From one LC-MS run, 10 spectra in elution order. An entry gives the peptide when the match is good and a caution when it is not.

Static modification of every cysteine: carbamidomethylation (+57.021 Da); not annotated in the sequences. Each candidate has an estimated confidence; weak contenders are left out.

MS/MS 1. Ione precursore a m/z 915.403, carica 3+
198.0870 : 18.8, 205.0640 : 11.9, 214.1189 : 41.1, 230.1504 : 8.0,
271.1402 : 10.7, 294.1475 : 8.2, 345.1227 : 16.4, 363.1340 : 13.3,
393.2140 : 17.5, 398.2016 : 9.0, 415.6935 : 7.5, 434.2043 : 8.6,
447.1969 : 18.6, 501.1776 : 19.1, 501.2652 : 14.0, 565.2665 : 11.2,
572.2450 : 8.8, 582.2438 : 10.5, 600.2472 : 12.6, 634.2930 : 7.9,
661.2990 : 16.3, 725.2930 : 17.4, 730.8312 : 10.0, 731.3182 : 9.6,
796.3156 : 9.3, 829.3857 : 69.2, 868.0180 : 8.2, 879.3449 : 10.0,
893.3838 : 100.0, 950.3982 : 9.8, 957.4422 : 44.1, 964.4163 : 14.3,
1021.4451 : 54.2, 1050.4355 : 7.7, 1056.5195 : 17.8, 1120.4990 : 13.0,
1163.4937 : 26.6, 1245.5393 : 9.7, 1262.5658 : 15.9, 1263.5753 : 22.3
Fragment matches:
ion	m/z
int GM[+15.9949]	205.0640
b2	214.1189
y2-CH4SO	230.1504
b3	271.1402
y2	294.1475
int GTGM[+15.9949]	363.1340
y3	393.2140
y8(2+)	447.1969
int PACGD	501.1776
y5-CH4SO	501.2652
y5	565.2665
b11(2+)	582.2438
int PACGDV	600.2472
y6-CH4SO	661.2990
y6	725.2930
b15-NH3(2+)	730.8312
y8-CH4SO	829.3857
y8	893.3838
y10-CH4SO	957.4422
y9	964.4163
y10	1021.4451
y11	1120.4990
b11	1163.4937
b12-NH3	1245.5393
b12	1262.5658
b12 iso1	1263.5753
Possible peptides:
1) NVGSFDKNDDAVGTGM[+15.9949]VGAPACGDVM[+15.9949]K	high
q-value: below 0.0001
Protein match: Iron-sulfur cluster assembly scaffold protein IscU (iscU, Q1LPL4)

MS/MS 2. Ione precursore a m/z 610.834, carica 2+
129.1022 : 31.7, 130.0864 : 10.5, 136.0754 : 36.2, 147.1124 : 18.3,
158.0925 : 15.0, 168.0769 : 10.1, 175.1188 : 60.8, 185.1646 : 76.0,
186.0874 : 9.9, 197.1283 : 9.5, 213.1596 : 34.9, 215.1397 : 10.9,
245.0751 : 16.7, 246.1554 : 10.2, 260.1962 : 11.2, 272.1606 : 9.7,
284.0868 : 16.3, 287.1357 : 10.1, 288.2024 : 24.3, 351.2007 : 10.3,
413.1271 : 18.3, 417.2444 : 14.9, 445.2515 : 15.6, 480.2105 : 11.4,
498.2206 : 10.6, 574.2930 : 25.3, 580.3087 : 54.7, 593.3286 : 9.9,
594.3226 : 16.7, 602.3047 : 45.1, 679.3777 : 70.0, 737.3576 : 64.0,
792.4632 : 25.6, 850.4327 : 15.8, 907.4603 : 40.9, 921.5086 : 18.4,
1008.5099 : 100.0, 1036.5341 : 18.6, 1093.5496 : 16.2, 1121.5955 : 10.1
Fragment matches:
ion	m/z
imm(Y)	136.0754
y1-NH3	158.0925
y1	175.1188
a2	185.1646
int LT-H2O	197.1283
b2	213.1596
int LT	215.1397
y2	246.1554
int LTG	272.1606
y4	445.2515
y5	574.2930
y6	737.3576
y7	850.4327
y8	907.4603
y9	1008.5099
y10	1121.5955
Possible peptides:
1) VLTGLYEQAAR	very high
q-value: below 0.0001
Protein match: Transcription regulator (MarR family) (Rmet_1871, Q1LM76)
Probable co-eluting peptide: QGDEIVYIER, charge 2, m/z 611.31; its peaks: b2 186.0874, y3 417.2444, y4 580.3087, y5 679.3777, y6 792.4632, y7 921.5086, y8 1036.5341, y9 1093.5496

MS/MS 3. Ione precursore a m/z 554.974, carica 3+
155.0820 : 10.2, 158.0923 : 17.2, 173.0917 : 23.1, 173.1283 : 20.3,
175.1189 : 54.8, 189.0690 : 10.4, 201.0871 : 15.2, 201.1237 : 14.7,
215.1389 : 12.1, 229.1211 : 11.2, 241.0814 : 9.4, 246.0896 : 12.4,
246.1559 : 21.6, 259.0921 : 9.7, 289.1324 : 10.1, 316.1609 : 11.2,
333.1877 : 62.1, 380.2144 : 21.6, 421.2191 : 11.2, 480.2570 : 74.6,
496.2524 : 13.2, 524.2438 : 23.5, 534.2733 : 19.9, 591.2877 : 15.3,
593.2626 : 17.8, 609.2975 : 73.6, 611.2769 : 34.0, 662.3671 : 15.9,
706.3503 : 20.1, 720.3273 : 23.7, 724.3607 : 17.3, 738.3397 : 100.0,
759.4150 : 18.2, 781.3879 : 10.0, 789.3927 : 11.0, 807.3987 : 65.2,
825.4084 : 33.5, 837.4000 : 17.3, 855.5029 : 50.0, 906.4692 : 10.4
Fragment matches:
ion	m/z
y1-NH3	158.0923
y1	175.1189
b2	189.0690
b3	246.0896
y9	855.5029
Possible peptides:
1) MGGAIALGHPLGATGAIR	low
Probable co-eluting peptide: DGTLHSLTVEEFSAR, charge 3, m/z 554.61; its peaks: y2 246.1559, y3 333.1877, y4 480.2570, b5 524.2438, y5 609.2975, b6 611.2769, b7 724.3607, y6 738.3397, b8 825.4084

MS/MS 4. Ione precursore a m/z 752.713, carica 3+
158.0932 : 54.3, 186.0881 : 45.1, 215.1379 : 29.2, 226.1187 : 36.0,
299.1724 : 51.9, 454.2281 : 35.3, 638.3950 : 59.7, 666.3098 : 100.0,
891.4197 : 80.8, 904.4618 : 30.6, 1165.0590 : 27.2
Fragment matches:
ion	m/z
a2	158.0932
b2	186.0881
int PQ	226.1187
b3	299.1724
y4	454.2281
y6	666.3098
y8	891.4197
Possible peptides:
1) NALLADHPALVSYPQPDGSYK	high
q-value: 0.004
Protein match: UDP-N-acetylenolpyruvoylglucosamine reductase (murB, Q1LJA3)

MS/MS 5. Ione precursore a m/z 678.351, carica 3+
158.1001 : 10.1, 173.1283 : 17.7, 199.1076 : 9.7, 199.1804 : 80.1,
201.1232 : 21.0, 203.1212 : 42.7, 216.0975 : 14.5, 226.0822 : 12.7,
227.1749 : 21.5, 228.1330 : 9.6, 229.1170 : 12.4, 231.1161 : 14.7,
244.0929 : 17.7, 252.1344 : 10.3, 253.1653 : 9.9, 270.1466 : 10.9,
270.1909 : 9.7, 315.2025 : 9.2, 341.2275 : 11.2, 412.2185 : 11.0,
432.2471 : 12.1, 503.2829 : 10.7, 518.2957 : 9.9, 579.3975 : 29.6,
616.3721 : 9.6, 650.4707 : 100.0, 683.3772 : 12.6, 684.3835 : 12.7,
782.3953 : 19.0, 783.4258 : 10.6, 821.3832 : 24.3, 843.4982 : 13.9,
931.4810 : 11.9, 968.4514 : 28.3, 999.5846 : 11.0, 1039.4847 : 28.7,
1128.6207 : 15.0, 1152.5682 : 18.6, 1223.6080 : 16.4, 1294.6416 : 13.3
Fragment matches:
ion	m/z
a2	199.1804
b2	227.1749
int PTA-H2O	252.1344
int PTA	270.1466
int PTAAA	412.2185
y4	518.2957
y15(2+)	782.3953
y7	821.3832
y8	968.4514
y9	1039.4847
y10	1152.5682
y11	1223.6080
y12	1294.6416
Possible peptides:
1) IINEPTAAALAFGMDKNEK	very high
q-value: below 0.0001
Protein match: Chaperone protein DnaK (dnaK, O33522)

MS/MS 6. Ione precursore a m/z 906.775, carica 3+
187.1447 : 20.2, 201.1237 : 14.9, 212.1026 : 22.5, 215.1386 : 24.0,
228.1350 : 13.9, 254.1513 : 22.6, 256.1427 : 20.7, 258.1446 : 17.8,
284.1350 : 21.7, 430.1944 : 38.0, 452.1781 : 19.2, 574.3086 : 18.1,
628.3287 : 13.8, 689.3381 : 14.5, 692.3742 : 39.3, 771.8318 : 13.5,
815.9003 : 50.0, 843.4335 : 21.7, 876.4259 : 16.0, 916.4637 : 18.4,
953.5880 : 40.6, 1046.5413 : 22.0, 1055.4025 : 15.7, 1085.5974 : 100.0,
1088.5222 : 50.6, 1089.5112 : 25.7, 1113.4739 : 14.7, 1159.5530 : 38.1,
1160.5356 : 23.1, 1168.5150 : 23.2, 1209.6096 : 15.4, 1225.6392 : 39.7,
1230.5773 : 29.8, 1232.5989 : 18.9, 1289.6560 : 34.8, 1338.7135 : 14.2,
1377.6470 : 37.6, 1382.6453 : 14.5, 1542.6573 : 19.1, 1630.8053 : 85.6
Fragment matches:
ion	m/z
int PGV	254.1513
b3	258.1446
y4	574.3086
y5	689.3381
y15(2+)	815.9003
y7	916.4637
b12	1088.5222
y10	1159.5530
y11	1230.5773
y12	1377.6470
b18	1630.8053
Possible peptides:
1) SGLSGDATATNIPGVFAAGDVQDHVYR	high
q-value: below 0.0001
Protein match: Thioredoxin reductase (trxB, Q1LQK6)

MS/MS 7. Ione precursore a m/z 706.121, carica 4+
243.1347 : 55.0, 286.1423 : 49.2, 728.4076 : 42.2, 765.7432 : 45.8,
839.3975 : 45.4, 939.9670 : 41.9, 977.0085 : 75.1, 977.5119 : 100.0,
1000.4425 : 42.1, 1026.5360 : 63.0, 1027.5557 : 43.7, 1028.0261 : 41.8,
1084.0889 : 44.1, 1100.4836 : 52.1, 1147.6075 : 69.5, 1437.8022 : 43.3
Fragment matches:
ion	m/z
int EI	243.1347
b3	286.1423
y7	839.3975
y16-NH3(2+)	939.9670
y17(2+)	977.0085
y17(2+) iso1	977.5119
y18(2+)	1026.5360
y9	1100.4836
y20(2+)	1147.6075
Possible peptides:
1) VGEEIEIVGIRPTVKTTCTGVEMFR	high
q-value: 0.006
Protein match: Elongation factor Tu (tuf1, Q1LI13)

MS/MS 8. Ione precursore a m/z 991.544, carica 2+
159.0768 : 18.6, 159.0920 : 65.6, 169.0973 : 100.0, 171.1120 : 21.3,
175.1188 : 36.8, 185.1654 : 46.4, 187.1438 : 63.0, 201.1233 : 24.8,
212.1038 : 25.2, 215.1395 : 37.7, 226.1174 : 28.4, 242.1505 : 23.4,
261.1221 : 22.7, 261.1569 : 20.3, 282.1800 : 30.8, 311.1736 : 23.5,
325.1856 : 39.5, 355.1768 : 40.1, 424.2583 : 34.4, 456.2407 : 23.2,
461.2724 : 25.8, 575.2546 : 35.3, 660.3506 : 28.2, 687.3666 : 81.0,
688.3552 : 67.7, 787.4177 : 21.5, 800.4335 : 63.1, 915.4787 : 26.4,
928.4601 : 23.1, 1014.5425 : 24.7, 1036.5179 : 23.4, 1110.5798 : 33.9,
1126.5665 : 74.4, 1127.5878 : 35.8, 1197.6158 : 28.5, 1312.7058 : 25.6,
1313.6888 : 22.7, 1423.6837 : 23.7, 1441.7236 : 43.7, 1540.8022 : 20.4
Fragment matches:
ion	m/z
b2	171.1120
b3	242.1505
b4-H2O	325.1856
b5-H2O	424.2583
y5	461.2724
y7	687.3666
y9	915.4787
y10	1014.5425
y14	1312.7058
y16	1540.8022
Possible peptides:
1) LGATVVEGGAIVDLPELGGSK	high
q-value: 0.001
Protein match: Adenine phosphoribosyltransferase (apt, Q1LRM9)

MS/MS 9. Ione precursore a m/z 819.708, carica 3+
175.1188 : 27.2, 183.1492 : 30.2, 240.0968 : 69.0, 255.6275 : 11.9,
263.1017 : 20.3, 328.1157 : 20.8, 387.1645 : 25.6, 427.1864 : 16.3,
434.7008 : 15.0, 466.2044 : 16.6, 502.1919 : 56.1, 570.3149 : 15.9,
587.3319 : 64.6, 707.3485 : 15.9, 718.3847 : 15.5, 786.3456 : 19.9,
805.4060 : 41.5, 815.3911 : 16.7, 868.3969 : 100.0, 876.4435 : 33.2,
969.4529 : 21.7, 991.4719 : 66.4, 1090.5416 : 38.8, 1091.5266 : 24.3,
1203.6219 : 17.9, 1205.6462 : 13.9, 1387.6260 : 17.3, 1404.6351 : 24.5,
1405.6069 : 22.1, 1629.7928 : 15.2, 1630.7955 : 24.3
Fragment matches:
ion	m/z
y1	175.1188
b2	240.0968
b3	387.1645
y7(2+)	434.7008
b4	502.1919
b7	786.3456
y7	868.3969
y8	969.4529
y13	1404.6351
Possible peptides:
1) [-17.0265]-QQFDVNAGPIGGSSFTPMNTSYR	high
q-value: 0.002
Protein match: Penicillin amidase (Peptidase S45) (Rmet_5635, Q1LBI2)

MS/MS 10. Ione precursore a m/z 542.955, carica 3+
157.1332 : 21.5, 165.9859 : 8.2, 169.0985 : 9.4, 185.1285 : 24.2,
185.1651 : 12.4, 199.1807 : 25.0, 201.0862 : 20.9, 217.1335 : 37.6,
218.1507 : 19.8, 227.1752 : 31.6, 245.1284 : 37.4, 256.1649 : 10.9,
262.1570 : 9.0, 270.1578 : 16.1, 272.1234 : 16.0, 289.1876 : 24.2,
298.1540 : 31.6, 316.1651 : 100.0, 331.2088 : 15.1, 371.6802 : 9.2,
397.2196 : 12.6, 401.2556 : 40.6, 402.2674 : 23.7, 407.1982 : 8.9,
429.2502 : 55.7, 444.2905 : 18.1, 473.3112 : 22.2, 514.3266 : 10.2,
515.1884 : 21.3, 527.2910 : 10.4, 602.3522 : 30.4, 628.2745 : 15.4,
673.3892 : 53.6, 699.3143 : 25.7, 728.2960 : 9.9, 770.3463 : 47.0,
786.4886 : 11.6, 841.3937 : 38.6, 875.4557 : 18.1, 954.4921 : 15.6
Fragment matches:
ion	m/z
y2	218.1507
int IAA	256.1649
int AEA	272.1234
y3	289.1876
y4	402.2674
y5	473.3112
b4	515.1884
y6	602.3522
b5	628.2745
y7	673.3892
b6	699.3143
b7	770.3463
b8	841.3937
Possible peptides:
1) FDHDIAAALAEALAAK	very high
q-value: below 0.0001
Protein match: FAD-dependent pyridine nucleotide-disulphide oxidoreductase (Rmet_3554, Q1LHF0)

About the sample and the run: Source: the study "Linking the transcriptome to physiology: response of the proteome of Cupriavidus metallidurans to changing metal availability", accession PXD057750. The sample was obtained from Cupriavidus metallidurans CH34. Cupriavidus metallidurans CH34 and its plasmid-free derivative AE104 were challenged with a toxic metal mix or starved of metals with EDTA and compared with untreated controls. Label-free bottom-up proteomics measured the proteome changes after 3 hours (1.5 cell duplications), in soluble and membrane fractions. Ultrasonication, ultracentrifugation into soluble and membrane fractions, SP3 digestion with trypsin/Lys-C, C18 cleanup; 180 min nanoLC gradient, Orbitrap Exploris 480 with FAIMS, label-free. The digesting enzyme was trypsin. Mass spectrometer Orbitrap Exploris 480, fragmentation HCD.